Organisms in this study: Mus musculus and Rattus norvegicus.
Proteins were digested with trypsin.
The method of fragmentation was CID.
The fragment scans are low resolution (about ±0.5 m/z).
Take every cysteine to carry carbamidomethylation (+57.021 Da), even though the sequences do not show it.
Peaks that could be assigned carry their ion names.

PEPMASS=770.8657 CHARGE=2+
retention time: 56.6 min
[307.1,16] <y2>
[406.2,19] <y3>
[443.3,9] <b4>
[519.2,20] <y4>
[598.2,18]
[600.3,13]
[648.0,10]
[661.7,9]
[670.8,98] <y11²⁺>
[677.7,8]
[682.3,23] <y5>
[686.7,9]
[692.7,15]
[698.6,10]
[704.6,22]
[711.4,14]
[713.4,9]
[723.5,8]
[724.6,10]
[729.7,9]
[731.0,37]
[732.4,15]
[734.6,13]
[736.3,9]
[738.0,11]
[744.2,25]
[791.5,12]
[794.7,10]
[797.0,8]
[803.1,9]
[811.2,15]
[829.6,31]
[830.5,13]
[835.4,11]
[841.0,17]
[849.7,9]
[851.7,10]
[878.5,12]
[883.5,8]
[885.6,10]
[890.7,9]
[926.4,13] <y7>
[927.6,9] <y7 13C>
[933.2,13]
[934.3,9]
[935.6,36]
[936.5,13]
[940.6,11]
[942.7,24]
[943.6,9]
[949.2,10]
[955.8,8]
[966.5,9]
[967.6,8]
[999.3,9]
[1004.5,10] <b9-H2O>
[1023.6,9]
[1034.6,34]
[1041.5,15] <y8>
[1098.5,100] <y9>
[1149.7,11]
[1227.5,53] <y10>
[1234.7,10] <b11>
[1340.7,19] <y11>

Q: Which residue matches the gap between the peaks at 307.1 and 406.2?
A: Gap 99.1: valine (V), residue mass 99.1.

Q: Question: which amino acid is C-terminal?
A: Lysine, symbol K.

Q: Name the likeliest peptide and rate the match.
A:
1. SILEGS[Formyl]DEYLVCK, probable, 90%

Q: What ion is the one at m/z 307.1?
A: At m/z 307.1 the ion is y2, which denotes the last 2 residues (CK), charge 1+.

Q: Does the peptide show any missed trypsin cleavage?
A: Zero missed sites.

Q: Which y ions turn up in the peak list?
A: y2, y3, y4, y5, y7, y8, y9, y10 and y11.